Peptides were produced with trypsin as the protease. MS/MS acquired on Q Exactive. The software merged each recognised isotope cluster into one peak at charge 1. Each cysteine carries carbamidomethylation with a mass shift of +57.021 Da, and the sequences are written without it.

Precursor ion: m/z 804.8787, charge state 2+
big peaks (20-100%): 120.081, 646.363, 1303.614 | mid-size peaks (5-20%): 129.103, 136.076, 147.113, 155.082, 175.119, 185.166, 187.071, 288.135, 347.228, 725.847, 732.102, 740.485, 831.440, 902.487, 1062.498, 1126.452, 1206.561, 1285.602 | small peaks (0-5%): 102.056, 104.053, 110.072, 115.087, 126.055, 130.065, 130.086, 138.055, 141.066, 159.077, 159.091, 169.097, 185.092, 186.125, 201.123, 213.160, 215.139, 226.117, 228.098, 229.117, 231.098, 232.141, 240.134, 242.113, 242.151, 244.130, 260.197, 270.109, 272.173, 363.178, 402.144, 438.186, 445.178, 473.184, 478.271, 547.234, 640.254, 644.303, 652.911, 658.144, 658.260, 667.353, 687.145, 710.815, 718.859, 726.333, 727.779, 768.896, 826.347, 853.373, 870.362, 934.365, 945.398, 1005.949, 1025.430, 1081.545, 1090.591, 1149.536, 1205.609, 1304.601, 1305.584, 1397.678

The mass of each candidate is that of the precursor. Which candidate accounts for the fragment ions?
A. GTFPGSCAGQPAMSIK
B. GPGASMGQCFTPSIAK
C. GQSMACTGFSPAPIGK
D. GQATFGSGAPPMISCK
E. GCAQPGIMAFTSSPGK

Candidate A.

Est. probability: 0.99
Annotation: y13 = 1303.61 | immonium F = 120.08 | y6 = 646.36 | y1-H2O = 129.10 | y8 = 831.44 | y1 = 147.11 | y3 = 347.23 | y14^2 = 725.85 | y12 = 1206.56 | y9 = 902.49 | b3-H2O = 288.14 | y10 = 1062.50 | internal-PG = 155.08 | y13-H2O = 1285.60 | internal-PGS = 242.11 | internal-PGSC = 402.14 | internal-SI = 201.12 | y1-NH3 = 130.09 | internal-PGSCA = 473.18 | y4 = 478.27 | b2-H2O = 141.07 | b2 = 159.08 | immonium M = 104.05 | y11 = 1149.54 | y2 = 260.20 | b10-H2O = 945.40 | internal-QP = 226.12 | internal-PA = 169.10